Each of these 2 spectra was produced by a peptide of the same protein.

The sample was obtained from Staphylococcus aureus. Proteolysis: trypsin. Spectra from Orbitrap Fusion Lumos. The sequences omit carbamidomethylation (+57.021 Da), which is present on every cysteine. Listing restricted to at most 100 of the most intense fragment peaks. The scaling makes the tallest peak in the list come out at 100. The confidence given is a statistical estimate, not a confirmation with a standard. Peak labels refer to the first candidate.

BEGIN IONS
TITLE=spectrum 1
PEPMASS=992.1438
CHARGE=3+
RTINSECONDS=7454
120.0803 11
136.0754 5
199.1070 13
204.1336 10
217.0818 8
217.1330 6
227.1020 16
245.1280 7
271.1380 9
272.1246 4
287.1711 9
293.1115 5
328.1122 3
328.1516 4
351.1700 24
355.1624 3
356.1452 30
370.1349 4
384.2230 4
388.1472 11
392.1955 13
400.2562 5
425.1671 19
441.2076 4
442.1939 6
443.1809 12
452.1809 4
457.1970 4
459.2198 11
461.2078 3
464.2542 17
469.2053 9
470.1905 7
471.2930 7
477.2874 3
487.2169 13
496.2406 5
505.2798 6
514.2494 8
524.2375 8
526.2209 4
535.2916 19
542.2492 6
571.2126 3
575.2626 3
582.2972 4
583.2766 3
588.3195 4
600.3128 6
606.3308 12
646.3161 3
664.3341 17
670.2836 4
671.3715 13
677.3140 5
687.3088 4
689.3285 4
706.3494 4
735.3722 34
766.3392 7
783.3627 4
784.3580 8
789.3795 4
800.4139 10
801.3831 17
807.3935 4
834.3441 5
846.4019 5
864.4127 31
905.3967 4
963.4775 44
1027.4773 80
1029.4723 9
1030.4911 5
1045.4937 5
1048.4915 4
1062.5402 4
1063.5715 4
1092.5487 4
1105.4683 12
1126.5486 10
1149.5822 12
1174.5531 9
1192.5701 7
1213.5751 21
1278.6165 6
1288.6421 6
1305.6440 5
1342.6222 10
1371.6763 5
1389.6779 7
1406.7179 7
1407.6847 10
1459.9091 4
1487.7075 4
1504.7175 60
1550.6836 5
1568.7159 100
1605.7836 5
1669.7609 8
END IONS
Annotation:
204.1336: y2
351.1700: y3
464.2542: y4
535.2916: y5
664.3341: y6
735.3722: y7
864.4127: y8
1027.4773: y9
1126.5486: y10
1213.5751: y11
1342.6222: y12
1568.7159: y14
1669.7609: y15
217.0818: b2
388.1472: b4
487.2169: b5
801.3831: b8
1045.4937: b10
1192.5701: b11
1305.6440: b12
287.1711: y3-CH4SO
400.2562: y4-CH4SO
471.2930: y5-CH4SO
646.3161: y6-H2O
671.3715: y7-CH4SO
800.4139: y8-CH4SO
846.4019: y8-H2O
963.4775: y9-CH4SO
1149.5822: y11-CH4SO
1278.6165: y12-CH4SO
1504.7175: y14-CH4SO
1030.4911: y18-NH3++
370.1349: b4-H2O
469.2053: b5-H2O
470.1905: b5-NH3
583.2766: b6-NH3
783.3627: b8-H2O
1174.5531: b11-H2O
1389.6779: b13-NH3
459.2198: a5
1487.7075: p++
199.1070: int(TP)
217.1330: int(PF-CO)
227.1020: int(PE)
245.1280: int(PF)
271.1380: int(NGV)
272.1246: int(AEA)
293.1115: int(YE)
328.1516: int(TPE)
356.1452: int(PEE)
384.2230: int(NGVI)
392.1955: int(PFF)
443.1809: int(PEES)
457.1970: int(TPEE)
461.2078: int(EALM(ox))
505.2798: int(PFFL)
542.2492: int(PEESV)
606.3308: int(PFFLT)
120.0803: immonium F
136.0754: immonium Y
Putative peptide: SENGVISNPFFLTPEESVYEAEALM(ox)GK
Confidence: 99%

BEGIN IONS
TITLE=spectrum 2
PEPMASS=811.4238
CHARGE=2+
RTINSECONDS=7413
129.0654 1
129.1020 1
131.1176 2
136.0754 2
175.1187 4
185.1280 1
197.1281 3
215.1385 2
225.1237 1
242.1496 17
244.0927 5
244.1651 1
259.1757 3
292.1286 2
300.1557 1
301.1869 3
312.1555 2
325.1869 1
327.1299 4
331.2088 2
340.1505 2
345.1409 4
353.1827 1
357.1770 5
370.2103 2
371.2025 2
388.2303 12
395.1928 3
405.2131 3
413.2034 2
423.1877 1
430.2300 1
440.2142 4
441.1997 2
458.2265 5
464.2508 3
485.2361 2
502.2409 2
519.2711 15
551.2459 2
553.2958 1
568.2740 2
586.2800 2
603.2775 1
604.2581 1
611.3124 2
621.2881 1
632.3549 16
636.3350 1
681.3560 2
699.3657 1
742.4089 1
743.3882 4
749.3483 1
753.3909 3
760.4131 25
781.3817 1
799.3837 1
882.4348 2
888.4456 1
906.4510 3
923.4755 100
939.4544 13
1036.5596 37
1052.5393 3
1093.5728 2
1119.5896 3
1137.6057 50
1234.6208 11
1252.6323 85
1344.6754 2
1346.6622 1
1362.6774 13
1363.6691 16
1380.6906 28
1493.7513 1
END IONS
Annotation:
175.1187: y1
331.2088: y3
388.2303: y4
519.2711: y5
632.3549: y6
760.4131: y7
923.4755: y8
1036.5596: y9
1137.6057: y10
1252.6323: y11
1380.6906: y12
129.0654: b2
242.1496: b3
370.2103: b4
485.2361: b5
586.2800: b6
699.3657: b7
1234.6208: b11
371.2025: y4-NH3
502.2409: y5-NH3
743.3882: y7-NH3
906.4510: y8-NH3
1119.5896: y10-H2O
1362.6774: y12-H2O
1363.6691: y12-NH3
353.1827: b4-NH3
568.2740: b6-H2O
681.3560: b7-H2O
185.1280: int(AL)
197.1281: int(TI-H2O)
215.1385: int(TI)
244.0927: int(QD)
292.1286: int(YQ)
327.1299: int(QDT-H2O)
345.1409: int(QDT)
357.1770: int(LQD)
405.2131: int(IYQ)
458.2265: int(LQDT)
136.0754: immonium Y
Putative peptide: GALQDTIYQLMGGVR
Confidence: 99%
Apparently also in the isolation window: EAADELGLSYEEAIGEAAFYGPK (3+, m/z 810.72): y2 244.1651, y3 301.1869, y4 464.2508, y7 753.3909, b8 799.3837, y8 882.4348, y9 939.4544, y10 1052.5393

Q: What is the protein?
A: Inosine-5'-monophosphate dehydrogenase (guaB, P65169).

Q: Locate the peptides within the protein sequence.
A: SENGVISNPFFLTPEESVYEAEALMGK (91-117), GALQDTIYQLMGGVR (427-441).

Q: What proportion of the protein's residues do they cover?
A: They cover 42 of 488 residues (9%).